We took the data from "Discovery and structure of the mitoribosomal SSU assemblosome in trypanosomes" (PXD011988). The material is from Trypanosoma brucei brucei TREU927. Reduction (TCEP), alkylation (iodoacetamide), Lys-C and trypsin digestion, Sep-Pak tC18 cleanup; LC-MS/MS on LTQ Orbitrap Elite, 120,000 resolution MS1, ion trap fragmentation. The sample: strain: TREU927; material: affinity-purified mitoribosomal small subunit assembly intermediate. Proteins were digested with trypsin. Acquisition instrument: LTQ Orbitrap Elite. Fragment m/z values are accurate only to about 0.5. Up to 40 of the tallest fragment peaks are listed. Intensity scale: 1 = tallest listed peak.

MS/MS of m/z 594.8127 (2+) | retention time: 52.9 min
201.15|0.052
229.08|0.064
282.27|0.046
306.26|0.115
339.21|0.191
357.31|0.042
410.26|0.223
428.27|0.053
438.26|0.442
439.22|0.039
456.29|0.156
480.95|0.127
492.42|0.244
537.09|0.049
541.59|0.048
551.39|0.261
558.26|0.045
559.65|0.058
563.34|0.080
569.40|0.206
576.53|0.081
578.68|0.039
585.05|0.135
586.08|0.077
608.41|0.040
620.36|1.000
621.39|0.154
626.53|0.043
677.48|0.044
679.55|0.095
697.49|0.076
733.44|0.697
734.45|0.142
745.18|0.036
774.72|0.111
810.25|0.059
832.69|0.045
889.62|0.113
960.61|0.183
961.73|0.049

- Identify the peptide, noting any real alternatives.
  EVAGVLGAWMR [near certain]

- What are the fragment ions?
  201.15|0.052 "a2"
229.08|0.064 "b2"
282.27|0.046 "b3-H2O"
306.26|0.115 "y2"
339.21|0.191 "b4-H2O"
357.31|0.042 "b4"
410.26|0.223 "unassigned"
428.27|0.053 "a5"
438.26|0.442 "b5-H2O"
439.22|0.039 "b5-H2O isotope"
456.29|0.156 "b5"
480.95|0.127 "y9^2"
492.42|0.244 "y3"
537.09|0.049 "unassigned"
541.59|0.048 "unassigned"
551.39|0.261 "b6-H2O"
558.26|0.045 "unassigned"
559.65|0.058 "unassigned"
563.34|0.080 "y4"
569.40|0.206 "b6"
576.53|0.081 "unassigned"
578.68|0.039 "unassigned"
585.05|0.135 "unassigned"
586.08|0.077 "unassigned"
608.41|0.040 "b7-H2O"
620.36|1.000 "y5"
621.39|0.154 "y5 isotope"
626.53|0.043 "b7"
677.48|0.044 "unassigned"
679.55|0.095 "b8-H2O"
697.49|0.076 "b8"
733.44|0.697 "y6"
734.45|0.142 "y6 isotope"
745.18|0.036 "unassigned"
774.72|0.111 "unassigned"
810.25|0.059 "unassigned"
832.69|0.045 "unassigned"
889.62|0.113 "y8"
960.61|0.183 "y9"
961.73|0.049 "y9 isotope"

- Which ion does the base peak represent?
  The ion observed at m/z 620.36 is y5. It represents the last 5 residues (GAWMR), charge 1+.